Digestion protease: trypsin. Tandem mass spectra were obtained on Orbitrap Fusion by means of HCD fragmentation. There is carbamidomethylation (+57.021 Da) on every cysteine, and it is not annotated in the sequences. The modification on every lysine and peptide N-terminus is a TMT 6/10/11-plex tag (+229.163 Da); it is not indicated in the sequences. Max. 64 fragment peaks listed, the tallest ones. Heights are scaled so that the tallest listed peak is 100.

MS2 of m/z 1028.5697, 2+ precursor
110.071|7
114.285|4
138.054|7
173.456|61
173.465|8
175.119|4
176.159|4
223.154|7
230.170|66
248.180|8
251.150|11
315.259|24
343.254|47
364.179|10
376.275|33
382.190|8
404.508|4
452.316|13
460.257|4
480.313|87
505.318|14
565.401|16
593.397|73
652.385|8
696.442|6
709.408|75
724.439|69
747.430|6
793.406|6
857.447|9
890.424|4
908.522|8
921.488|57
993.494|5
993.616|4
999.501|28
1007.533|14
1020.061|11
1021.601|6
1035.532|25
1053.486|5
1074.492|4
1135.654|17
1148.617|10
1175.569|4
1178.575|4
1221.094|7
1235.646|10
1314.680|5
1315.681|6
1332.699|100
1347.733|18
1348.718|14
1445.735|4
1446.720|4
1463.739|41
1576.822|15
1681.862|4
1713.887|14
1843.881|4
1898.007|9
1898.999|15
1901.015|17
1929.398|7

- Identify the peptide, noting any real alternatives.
  IHIMPSLNPDGFEK [99%]

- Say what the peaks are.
  y1 at 376.275 | y2 at 505.318 | y3 at 652.385 | y4 at 709.408 | y6 at 921.488 | y7 at 1035.532 | y8 at 1148.617 | y9 at 1235.646 | y10 at 1332.699 | y11 at 1463.739 | y12 at 1576.822 | y13 at 1713.887 | y13^2 at 857.447 | b1 at 343.254 | b2 at 480.313 | b3 at 593.397 | b4 at 724.439 | b6 at 908.522 | b7 at 1021.601 | b8 at 1135.654 | b10 at 1347.733 | y10-18 at 1314.680 | y10-17 at 1315.681 | y11-18 at 1445.735 | y11-17 at 1446.720 | a1 at 315.259 | a2 at 452.316 | a3 at 565.401 | a4 at 696.442 | a7 at 993.616 | precursor-17^2 at 1020.061 | HI-28 internal at 223.154 | HI internal at 251.150 | HIM internal at 382.190 | imm. H at 110.071 | tag ion at 230.170

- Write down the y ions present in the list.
  y1, y2, y3, y4, y6, y7, y8, y9, y10, y11, y12 and y13.

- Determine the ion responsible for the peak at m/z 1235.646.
  The signal at m/z 1235.646 corresponds to y9, namely the last 9 residues (SLNPDGFEK), charge 1+.